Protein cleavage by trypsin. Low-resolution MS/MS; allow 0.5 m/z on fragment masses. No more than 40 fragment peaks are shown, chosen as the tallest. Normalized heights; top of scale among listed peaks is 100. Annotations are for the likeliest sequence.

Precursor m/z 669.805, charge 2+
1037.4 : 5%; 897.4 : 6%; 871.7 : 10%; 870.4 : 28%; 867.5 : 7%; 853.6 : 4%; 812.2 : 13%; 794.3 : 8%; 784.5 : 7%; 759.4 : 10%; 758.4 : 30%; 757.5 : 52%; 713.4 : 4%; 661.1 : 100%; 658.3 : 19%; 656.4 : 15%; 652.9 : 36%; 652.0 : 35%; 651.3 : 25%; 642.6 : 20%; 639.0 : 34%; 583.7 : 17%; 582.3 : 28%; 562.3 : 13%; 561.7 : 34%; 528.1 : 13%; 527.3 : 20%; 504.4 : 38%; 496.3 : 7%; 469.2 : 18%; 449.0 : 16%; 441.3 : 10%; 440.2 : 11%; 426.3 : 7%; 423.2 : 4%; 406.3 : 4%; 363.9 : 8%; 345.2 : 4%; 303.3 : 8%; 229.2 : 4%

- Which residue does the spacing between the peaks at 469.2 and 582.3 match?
  The interval measures 113.1 and matches leucine or isoleucine (L/I), residue mass 113.1.

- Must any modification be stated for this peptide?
  Modifications to report: none.

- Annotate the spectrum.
  m/z 303.3: y2
m/z 423.2: y3-NH3
m/z 440.2: y3
m/z 469.2: b4
m/z 504.4: y8++
m/z 527.3: y4
m/z 561.7: y9++
m/z 582.3: b5
m/z 656.4: y5
m/z 661.1: precursor-H2O++
m/z 757.5: y6
m/z 758.4: y6 M+1
m/z 794.3: b7-H2O
m/z 870.4: y7

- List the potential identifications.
  1. SEDHLTESHQR	confident, 99%

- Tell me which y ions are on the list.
  y2, y3, y4, y5, y6, y7, y8 and y9.

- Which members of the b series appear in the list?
  b4 and b5.

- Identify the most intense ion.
  Assignment for m/z 661.1: precursor-H2O++, i.e. the whole peptide after loss of water.

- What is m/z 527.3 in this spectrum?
  Peak m/z 527.3 -> y4: the last 4 residues (SHQR), charge 1+.